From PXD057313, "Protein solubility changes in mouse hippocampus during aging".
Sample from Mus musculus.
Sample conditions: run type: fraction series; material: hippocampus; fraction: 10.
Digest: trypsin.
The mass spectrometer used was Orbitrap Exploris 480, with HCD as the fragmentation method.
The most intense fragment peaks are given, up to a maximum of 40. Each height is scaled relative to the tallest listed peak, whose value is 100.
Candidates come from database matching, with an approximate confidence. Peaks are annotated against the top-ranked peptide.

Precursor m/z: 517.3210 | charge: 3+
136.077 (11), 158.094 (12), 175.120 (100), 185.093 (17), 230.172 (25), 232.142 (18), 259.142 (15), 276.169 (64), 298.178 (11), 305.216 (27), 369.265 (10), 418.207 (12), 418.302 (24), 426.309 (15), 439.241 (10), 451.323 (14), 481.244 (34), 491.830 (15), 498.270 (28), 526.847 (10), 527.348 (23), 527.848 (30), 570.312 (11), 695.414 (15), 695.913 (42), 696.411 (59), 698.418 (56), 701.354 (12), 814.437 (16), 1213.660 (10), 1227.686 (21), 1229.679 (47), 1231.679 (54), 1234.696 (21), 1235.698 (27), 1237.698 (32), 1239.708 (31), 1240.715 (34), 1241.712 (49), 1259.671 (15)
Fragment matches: 175.12 y1 | 498.27 y4 | 369.27 b1^2 | 526.85 b4^2 | 158.09 y1-NH3 | 481.24 y4-NH3 | 305.22 whole tag
Suggested sequence: (tmtpro)-K(tmtpro)IMAPPER (prob. 90%)
Calculated mass: 1548.9307 Da
Precursor mass error: +6.7 ppm
Explained intensity: 21%
Bond coverage: 3 of 7
Source protein: Capping protein inhibiting regulator of actin like (Cracdl, E9Q3M9)
Organism: Mus musculus
Precursor neutral mass: 1548.941 Da